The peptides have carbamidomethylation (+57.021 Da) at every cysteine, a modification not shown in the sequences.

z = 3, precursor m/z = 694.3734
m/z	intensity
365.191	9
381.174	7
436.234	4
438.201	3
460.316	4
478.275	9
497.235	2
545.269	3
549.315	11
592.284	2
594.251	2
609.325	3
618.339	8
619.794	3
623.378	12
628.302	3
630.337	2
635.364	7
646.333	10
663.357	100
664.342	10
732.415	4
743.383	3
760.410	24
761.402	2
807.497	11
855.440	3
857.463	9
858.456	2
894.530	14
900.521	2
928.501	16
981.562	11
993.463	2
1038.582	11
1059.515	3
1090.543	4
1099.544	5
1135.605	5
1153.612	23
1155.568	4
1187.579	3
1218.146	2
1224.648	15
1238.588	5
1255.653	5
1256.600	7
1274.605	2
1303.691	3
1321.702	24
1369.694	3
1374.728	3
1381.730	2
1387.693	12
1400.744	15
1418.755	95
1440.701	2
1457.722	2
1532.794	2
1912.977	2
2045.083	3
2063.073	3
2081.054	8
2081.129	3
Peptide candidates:
1) VQHIANPPADGSSIAYTLVK: 99%
Chemical formula: C93H149N25O29
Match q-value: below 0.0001
Peak assignments: y4+ = 460.316; y5+ = 623.378; y7+ = 807.497; y8+ = 894.530; y9+ = 981.562; y10+ = 1038.582; y11+ = 1153.612; y12+ = 1224.648; y13+ = 1321.702; y14+ = 1418.755; y15+ = 1532.794; b3+ = 365.191; b4+ = 478.275; b5+ = 549.315; b6+ = 663.357; b7+ = 760.410; b8+ = 857.463; b9+ = 928.501; b12+ = 1187.579; b13+ = 1274.605; b14+ = 1387.693; y11-H2O+ = 1135.605; y13-H2O+ = 1303.691; y14-H2O+ = 1400.744; b6-NH3+ = 646.333; b7-NH3+ = 743.383; b13-H2O+ = 1256.600; b14-H2O+ = 1369.694; a6+ = 635.364; a7+ = 732.415; internal-PPAD = 381.174; internal-HIAN = 436.234; internal-PPADG = 438.201

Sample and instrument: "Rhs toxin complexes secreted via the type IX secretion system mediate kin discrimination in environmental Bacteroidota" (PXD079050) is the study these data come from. The sample material stems from Chryseobacterium nematophagum. Experimental condition: material: culture supernatant (secreted proteins); genotype: wild type; time: overnight culture; extract: TCA precipitation. Proteins were digested with trypsin. Instrument used: timsTOF HT.